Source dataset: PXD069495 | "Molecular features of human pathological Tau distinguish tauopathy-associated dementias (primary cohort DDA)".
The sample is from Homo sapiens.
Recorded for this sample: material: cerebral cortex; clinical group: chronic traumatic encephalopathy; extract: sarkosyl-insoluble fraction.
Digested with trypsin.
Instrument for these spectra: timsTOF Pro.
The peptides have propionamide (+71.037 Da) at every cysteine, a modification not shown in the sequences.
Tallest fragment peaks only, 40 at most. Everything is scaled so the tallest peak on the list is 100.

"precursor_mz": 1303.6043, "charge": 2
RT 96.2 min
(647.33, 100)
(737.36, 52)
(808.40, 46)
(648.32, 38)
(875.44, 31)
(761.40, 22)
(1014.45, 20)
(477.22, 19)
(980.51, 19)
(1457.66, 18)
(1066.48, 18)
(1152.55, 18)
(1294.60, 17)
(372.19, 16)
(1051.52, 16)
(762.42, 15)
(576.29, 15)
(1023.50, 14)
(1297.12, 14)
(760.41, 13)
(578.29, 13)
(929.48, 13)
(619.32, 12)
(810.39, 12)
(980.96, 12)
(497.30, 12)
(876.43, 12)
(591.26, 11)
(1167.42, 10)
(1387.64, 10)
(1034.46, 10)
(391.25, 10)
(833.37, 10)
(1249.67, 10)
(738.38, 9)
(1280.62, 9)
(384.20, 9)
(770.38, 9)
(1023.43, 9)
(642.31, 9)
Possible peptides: {"[+26.0157]-LCYVALDFEQEM[+15.9949]ATAASSSSLEK": "40%"}
Explained peaks: b3 = 477.22, b4 = 576.29, y12-NH3++ = 591.26, a5 = 619.32, b5 = 647.33, y7 = 737.36, b6 = 760.41, y8 = 808.40, b7 = 875.44, y10 = 980.51, y11 = 1051.52, prec-H2O++ = 1294.60